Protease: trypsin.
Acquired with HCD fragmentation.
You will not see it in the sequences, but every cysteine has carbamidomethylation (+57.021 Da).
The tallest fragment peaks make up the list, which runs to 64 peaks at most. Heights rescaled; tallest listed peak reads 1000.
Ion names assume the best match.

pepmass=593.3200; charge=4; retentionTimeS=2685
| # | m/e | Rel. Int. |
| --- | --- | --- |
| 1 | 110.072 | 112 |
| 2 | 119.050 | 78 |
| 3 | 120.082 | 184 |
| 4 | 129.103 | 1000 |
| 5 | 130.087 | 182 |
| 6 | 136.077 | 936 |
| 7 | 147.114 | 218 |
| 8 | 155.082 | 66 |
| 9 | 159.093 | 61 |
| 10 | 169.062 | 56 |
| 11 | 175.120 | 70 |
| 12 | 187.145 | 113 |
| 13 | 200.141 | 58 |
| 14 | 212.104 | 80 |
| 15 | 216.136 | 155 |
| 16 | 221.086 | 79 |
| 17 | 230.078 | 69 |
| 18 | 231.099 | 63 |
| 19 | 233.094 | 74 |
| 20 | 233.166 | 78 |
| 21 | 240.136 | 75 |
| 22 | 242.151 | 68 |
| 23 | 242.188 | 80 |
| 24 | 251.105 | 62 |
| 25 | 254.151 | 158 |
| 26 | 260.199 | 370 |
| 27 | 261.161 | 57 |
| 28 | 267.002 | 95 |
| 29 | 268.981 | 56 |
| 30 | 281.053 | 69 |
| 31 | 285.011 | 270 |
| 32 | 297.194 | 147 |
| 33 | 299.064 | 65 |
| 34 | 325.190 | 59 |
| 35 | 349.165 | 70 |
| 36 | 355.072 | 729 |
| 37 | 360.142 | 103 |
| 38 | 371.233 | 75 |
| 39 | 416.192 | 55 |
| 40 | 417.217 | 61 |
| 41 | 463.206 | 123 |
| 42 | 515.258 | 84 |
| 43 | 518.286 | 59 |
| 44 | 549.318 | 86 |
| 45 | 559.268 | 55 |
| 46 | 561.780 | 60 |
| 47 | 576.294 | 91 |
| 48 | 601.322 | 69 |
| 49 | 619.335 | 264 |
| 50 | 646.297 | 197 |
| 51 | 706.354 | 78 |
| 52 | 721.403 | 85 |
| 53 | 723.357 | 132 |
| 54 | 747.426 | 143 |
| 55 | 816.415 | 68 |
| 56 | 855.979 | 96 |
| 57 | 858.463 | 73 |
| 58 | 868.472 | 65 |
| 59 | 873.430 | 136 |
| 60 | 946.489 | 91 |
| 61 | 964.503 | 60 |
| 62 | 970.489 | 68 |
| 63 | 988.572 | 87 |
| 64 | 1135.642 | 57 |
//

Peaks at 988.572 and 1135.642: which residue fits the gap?
It works out to 147.070, which fits phenylalanine (F) (residue mass 147.068).

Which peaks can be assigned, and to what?
110.07 [imm(H)]; 120.08 [imm(F)]; 129.10 [y1-18]; 130.09 [y1-17]; 136.08 [imm(Y)]; 147.11 [y1]; 169.06 [b2]; 212.10 [internal PGG]; 242.19 [y2-18]; 254.15 [a3]; 260.20 [y2]; 349.17 [internal PGGH]; 360.14 [internal TEE]; 371.23 [y3-18]; 463.21 [internal PGGHN]; 518.29 [y4]; 561.78 [b11(2+)]; 576.29 [internal PGGHNL]; 601.32 [y5-18]; 619.34 [y5]; 747.43 [y6]; 858.46 [y7-17]; 988.57 [y8]; 1135.64 [y9]

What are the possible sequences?
[-17.0265]-QGIYSKPGGHNLFIQKTEELK
Confidence: confident

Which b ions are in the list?
b2 and b11.